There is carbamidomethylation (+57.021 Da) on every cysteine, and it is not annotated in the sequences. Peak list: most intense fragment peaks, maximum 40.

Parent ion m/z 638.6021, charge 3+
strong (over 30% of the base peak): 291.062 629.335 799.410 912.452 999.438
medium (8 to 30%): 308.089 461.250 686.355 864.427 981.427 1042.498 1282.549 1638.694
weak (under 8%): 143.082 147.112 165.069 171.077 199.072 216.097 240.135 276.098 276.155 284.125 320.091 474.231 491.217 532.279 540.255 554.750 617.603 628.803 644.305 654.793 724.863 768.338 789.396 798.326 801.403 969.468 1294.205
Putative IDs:
1) M(ox)QNDTAEN(deam)ETTEKEEK, probability 80%
2) something unlisted, probability 20%
Neutral mass: 1912.784 Da
Assignments:
y1	147.112
y2	276.155
y7	864.427
y9++	554.750
y11++	654.793
y14	1638.694
b2	276.098

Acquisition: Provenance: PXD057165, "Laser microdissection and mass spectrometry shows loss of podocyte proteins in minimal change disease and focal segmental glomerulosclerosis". Sampled organism(s): Homo sapiens. Conditions of this sample: material: kidney glomeruli (laser-microdissected, FFPE biopsy); clinical group: minimal change disease. The protease here was trypsin. Data were collected on Q Exactive.